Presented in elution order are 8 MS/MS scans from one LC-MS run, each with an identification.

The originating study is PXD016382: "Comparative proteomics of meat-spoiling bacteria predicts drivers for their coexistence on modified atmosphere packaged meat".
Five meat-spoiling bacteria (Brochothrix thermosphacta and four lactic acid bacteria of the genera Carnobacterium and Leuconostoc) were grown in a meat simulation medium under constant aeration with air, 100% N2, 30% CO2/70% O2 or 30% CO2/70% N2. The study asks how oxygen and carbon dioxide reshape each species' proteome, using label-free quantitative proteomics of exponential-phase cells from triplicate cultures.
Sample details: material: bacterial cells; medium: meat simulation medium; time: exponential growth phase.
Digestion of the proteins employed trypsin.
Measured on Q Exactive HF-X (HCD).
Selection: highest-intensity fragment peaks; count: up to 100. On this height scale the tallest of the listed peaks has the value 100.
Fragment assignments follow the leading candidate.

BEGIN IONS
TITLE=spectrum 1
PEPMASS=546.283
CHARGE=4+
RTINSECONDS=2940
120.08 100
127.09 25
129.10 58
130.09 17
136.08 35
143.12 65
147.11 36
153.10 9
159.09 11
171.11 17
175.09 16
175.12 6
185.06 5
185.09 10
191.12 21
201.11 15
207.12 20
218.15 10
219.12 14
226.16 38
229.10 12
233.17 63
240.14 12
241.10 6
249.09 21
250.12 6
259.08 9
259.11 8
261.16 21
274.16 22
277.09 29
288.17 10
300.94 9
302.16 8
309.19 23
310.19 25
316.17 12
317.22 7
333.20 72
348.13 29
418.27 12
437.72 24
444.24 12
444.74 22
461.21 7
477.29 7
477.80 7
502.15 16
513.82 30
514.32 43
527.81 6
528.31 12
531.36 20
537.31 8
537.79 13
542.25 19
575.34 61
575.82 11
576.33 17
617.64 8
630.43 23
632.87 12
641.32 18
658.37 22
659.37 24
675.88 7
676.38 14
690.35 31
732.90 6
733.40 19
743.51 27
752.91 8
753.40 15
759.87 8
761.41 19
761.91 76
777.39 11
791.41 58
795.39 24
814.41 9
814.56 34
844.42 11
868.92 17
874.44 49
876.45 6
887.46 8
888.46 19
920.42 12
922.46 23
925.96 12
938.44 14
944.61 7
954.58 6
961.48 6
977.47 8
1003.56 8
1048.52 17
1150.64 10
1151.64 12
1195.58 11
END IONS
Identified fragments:
Imm-F: 120.08
y2+: 333.20
a2+: 233.17
y1-H2O+: 129.10
y7+: 874.44
y1+: 147.11
Imm-Y: 136.08
y5+: 690.35
y7++: 437.72
b2+: 261.16
internal PSLED: 542.25
y16+++: 641.32
y1-NH3+: 130.09
y15++: 925.96
y2-NH3+: 316.17
y14++: 844.42
Imm-W: 159.09
y6+: 777.39
y15+++: 617.64
y16++: 961.48
Match: IFAYGIRDDEKPSLEDWK
Confidence: 90%
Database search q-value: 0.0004
Looks chimeric with: M[+15.9949]EALVLTGIK/2 at m/z 545.82, with b2+ 277.09, y3+ 317.22, b3+ 348.13, y4+ 418.27, b4+ 461.21, y5+ 531.36, y6+ 630.43, y7+ 743.51

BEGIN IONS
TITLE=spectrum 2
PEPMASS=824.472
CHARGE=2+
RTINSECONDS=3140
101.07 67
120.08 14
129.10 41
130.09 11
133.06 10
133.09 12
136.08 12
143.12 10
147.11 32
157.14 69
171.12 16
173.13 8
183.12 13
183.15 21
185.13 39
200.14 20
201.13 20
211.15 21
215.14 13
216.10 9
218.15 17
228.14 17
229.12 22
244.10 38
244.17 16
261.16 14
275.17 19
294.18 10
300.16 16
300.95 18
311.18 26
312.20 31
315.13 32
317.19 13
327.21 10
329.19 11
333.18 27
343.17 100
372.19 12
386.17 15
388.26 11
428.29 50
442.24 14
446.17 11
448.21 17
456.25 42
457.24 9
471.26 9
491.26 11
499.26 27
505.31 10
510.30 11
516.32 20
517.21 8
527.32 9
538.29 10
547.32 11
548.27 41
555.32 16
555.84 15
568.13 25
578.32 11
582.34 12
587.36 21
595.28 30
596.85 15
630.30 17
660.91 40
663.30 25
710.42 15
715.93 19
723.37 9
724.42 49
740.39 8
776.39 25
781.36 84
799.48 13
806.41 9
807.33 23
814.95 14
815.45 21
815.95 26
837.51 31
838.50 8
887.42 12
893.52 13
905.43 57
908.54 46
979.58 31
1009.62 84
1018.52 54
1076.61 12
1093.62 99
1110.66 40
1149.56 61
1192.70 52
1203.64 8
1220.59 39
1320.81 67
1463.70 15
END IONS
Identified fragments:
b3+: 343.17
y12+: 1093.62
y13+: 1192.70
y8+: 724.42
y10+: 908.54
b4+: 456.25
y1-H2O+: 129.10
y1+: 147.11
y11+: 979.58
y9+: 837.51
parent-NH3++: 815.95
b2+: 229.12
y7+: 587.36
a2+: 201.13
y6+: 516.32
y2-H2O+: 200.14
y3+: 275.17
y2+: 218.15
b5+: 555.32
y15++: 710.42
y13++: 596.85
internal DNLV: 442.24
y12++: 547.32
y4+: 388.26
y1-NH3+: 130.09
b5-NH3+: 538.29
internal NLV: 327.21
a5+: 527.32
b7-NH3+: 723.37
Match: LDNLVNAAIHAGALGAK
Confidence: 99%
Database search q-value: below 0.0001
Looks chimeric with: AIDQAMIELDGTENK/2 at m/z 824.41, with b2+ 185.13, y2+ 261.16, b3+ 300.16, b5+ 499.26, y5+ 548.27, b6+ 630.30, y6+ 663.30, y7+ 776.39, y8+ 905.43, y9+ 1018.52, y10+ 1149.56, y11+ 1220.59, y13+ 1463.70

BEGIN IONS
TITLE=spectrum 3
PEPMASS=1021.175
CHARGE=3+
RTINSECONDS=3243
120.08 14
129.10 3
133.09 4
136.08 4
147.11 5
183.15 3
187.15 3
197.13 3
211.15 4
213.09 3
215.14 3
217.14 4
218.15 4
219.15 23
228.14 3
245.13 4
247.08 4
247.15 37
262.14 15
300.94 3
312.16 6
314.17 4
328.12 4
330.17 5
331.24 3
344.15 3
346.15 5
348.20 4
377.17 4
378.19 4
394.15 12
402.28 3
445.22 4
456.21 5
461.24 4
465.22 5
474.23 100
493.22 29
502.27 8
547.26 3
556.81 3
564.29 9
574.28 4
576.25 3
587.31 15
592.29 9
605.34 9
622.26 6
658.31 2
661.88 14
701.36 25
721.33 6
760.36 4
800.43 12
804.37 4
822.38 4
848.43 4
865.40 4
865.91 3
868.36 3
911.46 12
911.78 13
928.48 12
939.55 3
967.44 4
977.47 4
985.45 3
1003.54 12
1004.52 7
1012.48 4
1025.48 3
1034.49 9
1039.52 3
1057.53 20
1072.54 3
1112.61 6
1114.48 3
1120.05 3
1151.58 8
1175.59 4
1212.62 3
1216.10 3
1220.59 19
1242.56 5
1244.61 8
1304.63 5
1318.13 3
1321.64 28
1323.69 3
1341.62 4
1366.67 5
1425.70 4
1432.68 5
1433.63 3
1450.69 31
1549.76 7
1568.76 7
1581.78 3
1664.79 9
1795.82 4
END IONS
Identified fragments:
Imm-F: 120.08
y10+: 1003.54
y24++: 1244.61
y10++: 502.27
y22++: 1151.58
b3-H2O+: 312.16
y1+: 147.11
y26++: 1366.67
b3+: 330.17
y13+: 1304.63
y12+: 1175.59
y2+: 218.15
b7+: 760.36
a2+: 187.15
y1-H2O+: 129.10
y24-CH4SO++: 1212.62
b2+: 215.14
b2-H2O+: 197.13
y3+: 331.24
y25++: 1318.13
y20++: 1072.54
y4+: 402.28
y23++: 1216.10
Match: LTDPFGEGTATRPWDIEGDPNTM[+15.9949]AAALAK
Confidence: 90%
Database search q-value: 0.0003 | Taxon: Leuconostoc gelidum
Looks chimeric with: VFMDVETYEQVNLPDDK/2 at m/z 1021.49, with b2+ 247.15, y2+ 262.14, y3+ 377.17, b3+ 378.19, y4+ 474.23, b4+ 493.22, y5+ 587.31, b5+ 592.29, y6+ 701.36, b6+ 721.33, y7+ 800.43, b7+ 822.38, y8+ 928.48, b8+ 985.45, y9+ 1057.53, b9+ 1114.48, y10+ 1220.59, b10+ 1242.56, y11+ 1321.64, b11+ 1341.62, y12+ 1450.69, y13+ 1549.76, y14+ 1664.79, y15+ 1795.82

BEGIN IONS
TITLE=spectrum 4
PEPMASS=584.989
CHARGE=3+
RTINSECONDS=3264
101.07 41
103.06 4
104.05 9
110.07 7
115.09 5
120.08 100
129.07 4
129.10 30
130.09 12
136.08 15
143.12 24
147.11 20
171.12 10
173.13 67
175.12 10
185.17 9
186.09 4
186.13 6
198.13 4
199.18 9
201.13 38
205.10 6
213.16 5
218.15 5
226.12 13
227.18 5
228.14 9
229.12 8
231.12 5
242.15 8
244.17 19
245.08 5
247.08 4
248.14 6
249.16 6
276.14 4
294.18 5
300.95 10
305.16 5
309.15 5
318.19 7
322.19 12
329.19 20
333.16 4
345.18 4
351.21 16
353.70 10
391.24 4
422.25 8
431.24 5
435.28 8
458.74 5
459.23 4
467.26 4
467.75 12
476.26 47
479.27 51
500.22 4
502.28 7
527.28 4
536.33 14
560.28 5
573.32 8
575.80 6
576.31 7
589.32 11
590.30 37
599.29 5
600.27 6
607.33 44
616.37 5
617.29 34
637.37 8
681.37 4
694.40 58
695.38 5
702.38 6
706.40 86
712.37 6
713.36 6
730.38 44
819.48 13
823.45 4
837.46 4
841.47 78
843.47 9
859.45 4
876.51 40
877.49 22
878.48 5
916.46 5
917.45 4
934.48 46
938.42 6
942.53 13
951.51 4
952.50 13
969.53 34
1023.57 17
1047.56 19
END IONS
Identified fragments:
Imm-F: 120.08
y7+: 706.40
y5+: 479.27
b9+: 934.48
y6+: 607.33
b7+: 730.38
Imm-Q: 101.07
y9+: 876.51
y6-NH3+: 590.30
b6+: 617.29
y1-H2O+: 129.10
internal GL-CO: 143.12
y1+: 147.11
b10+: 1047.56
y10+: 1023.57
y3+: 351.21
y8+: 819.48
b9++: 467.75
y1-NH3+: 130.09
internal GL: 171.12
y7++: 353.70
internal IV-CO: 185.17
internal VQ: 228.14
y4+: 422.25
internal GLF: 318.19
internal FG: 205.10
b6-NH3+: 600.27
b7-NH3+: 713.36
b7-H2O+: 712.37
b9-H2O++: 458.74
y2+: 294.18
internal IV: 213.16
b9-H2O+: 916.46
b6++: 309.15
b6-H2O+: 599.29
internal AGF: 276.14
b9-NH3+: 917.45
b9-NH3++: 459.23
b3+: 345.18
internal GA: 129.07
internal GAGF: 333.16
b8-H2O+: 859.45
internal QG: 186.09
Match: KTDSQGLFGIVQGAGFK
Confidence: 99%
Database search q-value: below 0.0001

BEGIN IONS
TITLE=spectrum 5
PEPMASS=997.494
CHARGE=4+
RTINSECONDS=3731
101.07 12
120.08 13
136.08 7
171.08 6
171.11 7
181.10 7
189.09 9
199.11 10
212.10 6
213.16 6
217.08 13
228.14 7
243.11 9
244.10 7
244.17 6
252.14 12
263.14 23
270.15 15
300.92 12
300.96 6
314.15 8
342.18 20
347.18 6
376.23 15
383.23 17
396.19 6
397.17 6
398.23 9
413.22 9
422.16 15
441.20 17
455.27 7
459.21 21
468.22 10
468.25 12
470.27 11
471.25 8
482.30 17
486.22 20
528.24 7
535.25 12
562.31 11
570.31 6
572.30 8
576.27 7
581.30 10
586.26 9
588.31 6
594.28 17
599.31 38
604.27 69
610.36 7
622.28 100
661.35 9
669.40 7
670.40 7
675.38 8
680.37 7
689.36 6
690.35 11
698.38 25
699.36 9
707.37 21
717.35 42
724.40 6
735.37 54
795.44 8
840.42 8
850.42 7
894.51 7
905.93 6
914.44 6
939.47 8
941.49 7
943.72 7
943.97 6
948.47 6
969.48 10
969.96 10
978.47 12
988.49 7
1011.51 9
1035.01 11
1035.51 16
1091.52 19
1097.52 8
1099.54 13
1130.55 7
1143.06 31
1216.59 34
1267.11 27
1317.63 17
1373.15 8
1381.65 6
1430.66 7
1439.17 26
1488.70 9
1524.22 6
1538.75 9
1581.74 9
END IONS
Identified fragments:
b6+: 599.31
y19++: 1216.59
y18++: 1143.06
y20++: 1267.11
y23++: 1439.17
b7+: 698.38
internal VQN: 342.18
b5+: 486.22
internal PTALV: 482.30
internal PTAL: 383.23
y21++: 1317.63
y16++ M+1: 1035.51
y3+: 376.23
internal PTA: 270.15
Imm-F: 120.08
y17++: 1099.54
b2+: 217.08
internal PTA-H2O: 252.14
y15++: 978.47
Imm-Q: 101.07
y16+++: 690.35
y16++: 1035.01
y4+: 562.31
y15-H2O++: 969.48
y15-NH3++: 969.96
b6-H2O+: 581.30
b5-H2O+: 468.22
b15-NH3+: 1538.75
internal VQNA: 413.22
b10+: 1011.51
y24++: 1488.70
a2+: 189.09
internal QNA: 314.15
y7++: 471.25
y5+: 675.38
y22-NH3++: 1373.15
y13++: 850.42
Imm-Y: 136.08
b26++: 1430.66
b7-H2O+: 680.37
y7+: 941.49
internal PTALVQ: 610.36
internal LVQN: 455.27
y25++: 1524.22
y22++: 1381.65
b4-H2O+: 397.17
y14++: 914.44
y14-NH3++: 905.93
Match: TDPTALVQNAVDQTTFSEIQQNSHAYWHELWQTK
Confidence: 99%
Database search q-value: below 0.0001 | Taxon: Leuconostoc gelidum

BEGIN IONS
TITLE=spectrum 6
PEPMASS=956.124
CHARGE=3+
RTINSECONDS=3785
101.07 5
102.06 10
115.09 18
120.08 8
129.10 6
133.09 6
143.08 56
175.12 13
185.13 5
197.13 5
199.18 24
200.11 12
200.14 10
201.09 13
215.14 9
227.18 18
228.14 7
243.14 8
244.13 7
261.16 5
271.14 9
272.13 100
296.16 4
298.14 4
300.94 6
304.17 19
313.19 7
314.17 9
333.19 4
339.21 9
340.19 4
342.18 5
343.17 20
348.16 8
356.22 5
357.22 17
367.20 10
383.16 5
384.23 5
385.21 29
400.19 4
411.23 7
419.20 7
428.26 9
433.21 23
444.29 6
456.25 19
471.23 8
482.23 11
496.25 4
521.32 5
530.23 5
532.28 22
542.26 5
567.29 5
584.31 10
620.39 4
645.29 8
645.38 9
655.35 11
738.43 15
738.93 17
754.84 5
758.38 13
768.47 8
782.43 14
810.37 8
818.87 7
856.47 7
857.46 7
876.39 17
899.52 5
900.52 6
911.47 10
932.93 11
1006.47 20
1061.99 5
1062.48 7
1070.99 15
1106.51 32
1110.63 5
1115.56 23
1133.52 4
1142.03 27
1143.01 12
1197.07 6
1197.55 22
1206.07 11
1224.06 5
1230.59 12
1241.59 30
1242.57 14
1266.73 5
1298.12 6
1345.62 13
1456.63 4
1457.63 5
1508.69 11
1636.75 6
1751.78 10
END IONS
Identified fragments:
b3+: 272.13
b2+: 143.08
y18++: 1106.51
b4+: 385.21
y19++: 1142.03
y9+: 1115.56
y3+: 433.21
y4+: 532.28
y20-NH3++: 1197.55
y16++: 1006.47
b5+: 456.25
y2+: 304.17
a2+: 115.09
a4+: 357.22
y14++: 876.39
y17++: 1070.99
y6+: 782.43
y1+: 175.12
y11+: 1345.62
internal AE: 201.09
internal AQ: 200.11
y10+: 1230.59
b7+: 655.35
y20++: 1206.07
y15++: 932.93
y12+: 1508.69
y7+: 911.47
b6+: 584.31
Imm-E: 102.06
b4-H2O+: 367.20
internal AQA: 271.14
internal AEI: 314.17
internal EI-CO: 215.14
a5+: 428.26
internal EI: 243.14
y13-NH3++: 810.37
internal AEF: 348.16
Imm-F: 120.08
y17-NH3++: 1062.48
y13++: 818.87
a3+: 244.13
internal IAQ: 313.19
internal AAEF: 419.20
y22++: 1298.12
internal AQAA: 342.18
internal IAQA: 384.23
internal IA: 185.13
y12++: 754.84
Imm-Q: 101.07
b6-NH3+: 567.29
y17-H2O++: 1061.99
internal QAAE: 400.19
internal AEI-H2O: 296.16
y19-NH3++: 1133.52
Match: AAEIAQAAEFIDQYDDGFEHLVEER
Confidence: 99%
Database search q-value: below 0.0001

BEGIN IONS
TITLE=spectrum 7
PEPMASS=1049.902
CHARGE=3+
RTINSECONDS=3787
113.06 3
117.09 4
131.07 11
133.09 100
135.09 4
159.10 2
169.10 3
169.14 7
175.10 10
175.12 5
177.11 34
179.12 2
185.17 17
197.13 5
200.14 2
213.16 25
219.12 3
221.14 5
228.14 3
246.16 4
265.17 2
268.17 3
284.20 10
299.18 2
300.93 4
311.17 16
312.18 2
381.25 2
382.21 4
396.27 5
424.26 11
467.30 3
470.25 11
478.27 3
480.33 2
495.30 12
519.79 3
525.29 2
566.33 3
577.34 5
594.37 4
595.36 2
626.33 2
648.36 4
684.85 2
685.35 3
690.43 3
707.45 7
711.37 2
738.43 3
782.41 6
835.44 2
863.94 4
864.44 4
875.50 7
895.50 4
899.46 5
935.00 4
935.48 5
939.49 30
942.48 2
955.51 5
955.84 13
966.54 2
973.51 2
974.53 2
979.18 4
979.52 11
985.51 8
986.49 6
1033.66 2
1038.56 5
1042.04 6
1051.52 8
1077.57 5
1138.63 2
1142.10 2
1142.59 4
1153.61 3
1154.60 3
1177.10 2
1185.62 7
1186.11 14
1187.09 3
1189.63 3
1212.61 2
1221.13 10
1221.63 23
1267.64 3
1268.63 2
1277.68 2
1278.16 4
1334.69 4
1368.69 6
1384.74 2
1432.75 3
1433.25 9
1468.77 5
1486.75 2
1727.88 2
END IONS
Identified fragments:
y9+: 939.49
b2+: 213.16
y25++ M+1: 1221.63
a2+: 185.17
internal PVN: 311.17
internal PVNIA: 495.30
y30+++ M+1: 979.52
internal PVNI: 424.26
y9++: 470.25
y25++: 1221.13
b3+: 284.20
y29++ M+1: 1433.25
y20++: 985.51
y9-CH4SO+: 875.50
b7+: 707.45
y13+: 1368.69
y21++: 1042.04
y10+: 1038.56
y22++: 1077.57
y1+: 175.12
b6-NH3+: 577.34
y18++: 899.46
y2+: 246.16
y17++ M+1: 864.44
internal APVN: 382.21
y30+++: 979.18
b6+: 594.37
y27++: 1334.69
y6+: 648.36
y17++: 863.94
b7-NH3+: 690.43
internal VAP: 268.17
y10++: 519.79
y29++: 1432.75
y12+: 1267.64
y13++ M+1: 685.35
y25-NH3++: 1212.61
b4+: 381.25
b27-NH3++: 1277.68
y24-NH3++: 1177.10
internal NIA: 299.18
b5+: 480.33
y16++: 835.44
y13++: 684.85
Match: IVAPVNIASEAITAAGSTITNDVPGHAM[+15.9949]AIAR
Confidence: 99%
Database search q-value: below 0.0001 | Taxon: Leuconostoc gelidum

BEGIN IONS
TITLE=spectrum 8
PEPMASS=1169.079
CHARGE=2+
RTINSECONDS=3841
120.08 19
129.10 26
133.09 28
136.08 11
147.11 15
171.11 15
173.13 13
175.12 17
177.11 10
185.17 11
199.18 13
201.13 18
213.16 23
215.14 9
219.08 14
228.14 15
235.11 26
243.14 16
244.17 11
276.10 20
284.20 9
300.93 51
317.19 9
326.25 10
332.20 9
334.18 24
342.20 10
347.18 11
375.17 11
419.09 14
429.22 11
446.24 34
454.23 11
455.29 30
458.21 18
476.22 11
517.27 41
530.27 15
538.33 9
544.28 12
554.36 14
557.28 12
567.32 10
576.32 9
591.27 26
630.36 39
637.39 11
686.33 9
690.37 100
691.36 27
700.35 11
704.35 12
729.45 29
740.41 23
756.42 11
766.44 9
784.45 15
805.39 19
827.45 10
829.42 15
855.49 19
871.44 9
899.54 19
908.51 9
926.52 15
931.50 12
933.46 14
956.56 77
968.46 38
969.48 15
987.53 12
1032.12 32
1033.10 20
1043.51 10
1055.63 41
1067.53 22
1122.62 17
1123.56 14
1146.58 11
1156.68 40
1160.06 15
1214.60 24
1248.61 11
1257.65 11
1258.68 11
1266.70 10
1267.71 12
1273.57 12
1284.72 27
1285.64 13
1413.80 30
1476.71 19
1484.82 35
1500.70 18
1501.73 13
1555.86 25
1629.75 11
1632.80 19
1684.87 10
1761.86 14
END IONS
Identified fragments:
y6+: 690.37
y8+: 968.46
b6-NH3+: 691.36
b2+: 235.11
y10+: 1214.60
b3+: 334.18
y9+: 1067.53
y7+: 805.39
Imm-F: 120.08
y1+: 175.12
parent-H2O++: 1160.06
b10+: 1123.56
y11+: 1285.64
b5-NH3+: 544.28
y12++: 700.35
Imm-Y: 136.08
y14+: 1629.75
y18-NH3++: 1043.51
y3+: 317.19
Match: SFVLNFETNAFVYDPEFAAR
Confidence: 98%
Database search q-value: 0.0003 | Taxon: Leuconostoc gelidum